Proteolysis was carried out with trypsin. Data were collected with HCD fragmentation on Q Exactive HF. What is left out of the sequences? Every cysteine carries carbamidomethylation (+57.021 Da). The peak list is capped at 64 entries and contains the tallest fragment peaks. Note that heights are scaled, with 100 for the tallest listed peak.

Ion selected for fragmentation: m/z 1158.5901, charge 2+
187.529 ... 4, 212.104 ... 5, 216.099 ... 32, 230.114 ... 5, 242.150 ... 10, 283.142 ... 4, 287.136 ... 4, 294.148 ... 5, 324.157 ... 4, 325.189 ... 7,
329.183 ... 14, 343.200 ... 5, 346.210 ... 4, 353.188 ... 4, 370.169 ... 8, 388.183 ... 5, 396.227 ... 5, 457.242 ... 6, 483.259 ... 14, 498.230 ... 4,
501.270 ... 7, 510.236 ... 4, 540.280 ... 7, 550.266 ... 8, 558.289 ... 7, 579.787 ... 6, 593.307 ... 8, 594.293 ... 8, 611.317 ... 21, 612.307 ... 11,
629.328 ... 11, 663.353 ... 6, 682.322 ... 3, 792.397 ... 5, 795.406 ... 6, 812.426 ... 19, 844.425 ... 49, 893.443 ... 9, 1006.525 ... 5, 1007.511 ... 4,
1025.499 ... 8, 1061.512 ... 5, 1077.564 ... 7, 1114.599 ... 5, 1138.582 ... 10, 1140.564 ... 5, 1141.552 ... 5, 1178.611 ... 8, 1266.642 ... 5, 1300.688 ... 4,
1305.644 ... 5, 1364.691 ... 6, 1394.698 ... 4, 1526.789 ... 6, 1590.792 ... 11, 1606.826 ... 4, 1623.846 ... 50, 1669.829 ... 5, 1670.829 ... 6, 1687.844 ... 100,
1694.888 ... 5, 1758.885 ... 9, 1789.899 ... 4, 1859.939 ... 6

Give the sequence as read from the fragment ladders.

The precursor ion at m/z 1158.5901 carries charge 2+, so its neutral mass is 2315.166 Da.

The y-ion series, read from the C-terminus, with a start of 19.018 (water plus a proton):
y2 294.148: +275.130 = a gap (could be F + Q, or K + M(+15.99), in either order)
y4 550.266: +256.118 = possibly Q + Q
y5 663.353: +113.087 = L/I
y6 792.397: +129.044 = E
y7 893.443: +101.046 = T
y8 1006.525: +113.082 = L/I
y9 1077.564: +71.039 = A
y10 1178.611: +101.047 = T
y11 1364.691: +186.080 = W
y13 1590.792: +226.101 = a gap (could be E + P, in either order)
y14 1687.844: +97.052 = P
y15 1758.885: +71.041 = A
y16 1859.939: +101.054 = T
How far from the last y ion to MH+? 456.23 = a stretch that the mass alone does not identify

b series, N-terminal end first, starting from the mass of a proton (1.007):
b2 216.099: +215.092 = a gap (could be N + T, or Q + S, in either order)
b3 329.183: +113.084 = L/I
b4 457.242: +128.059 = Q
b5 558.289: +101.047 = T
b6 629.328: +71.039 = A

These steps get as far as <215.092>LQTAP<226.101>WTALTEL<256.118><275.130>, leaving the gaps open. L stands for leucine or isoleucine, which have the same mass.

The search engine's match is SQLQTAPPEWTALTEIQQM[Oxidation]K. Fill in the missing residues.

Gap 215.092 -> SQ (215.091)
Gap 226.101 -> PE (226.095)
Gap 256.118 -> QQ (256.117)
Gap 275.130 -> M[Oxidation]K (275.130)
Its calculated mass is 2315.147 Da, and the precursor gives 2315.166.

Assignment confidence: firm, 99%
Labelled peaks: [(212.104, "internal QT-H2O"), (216.099, "b2"), (230.114, "internal QT"), (242.150, "internal QL"), (294.148, "y2"), (324.157, "internal PPE"), (325.189, "internal LQT-H2O"), (329.183, "b3"), (343.200, "internal LQT"), (457.242, "b4"), (510.236, "internal PPEW"), (540.280, "b5-H2O"), (550.266, "y4"), (558.289, "b5"), (611.317, "b6-H2O"), (612.307, "b6-NH3"), (629.328, "b6"), (663.353, "y5"), (682.322, "internal PPEWTA"), (792.397, "y6"), (812.426, "y14-CH4SO^2"), (844.425, "y14^2"), (893.443, "y7"), (1006.525, "y8"), (1077.564, "y9"), (1178.611, "y10"), (1300.688, "y11-CH4SO"), (1364.691, "y11"), (1526.789, "y13-CH4SO"), (1590.792, "y13"), (1623.846, "y14-CH4SO"), (1669.829, "y14-H2O"), (1670.829, "y14-NH3"), (1687.844, "y14"), (1694.888, "y15-CH4SO"), (1758.885, "y15"), (1859.939, "y16")]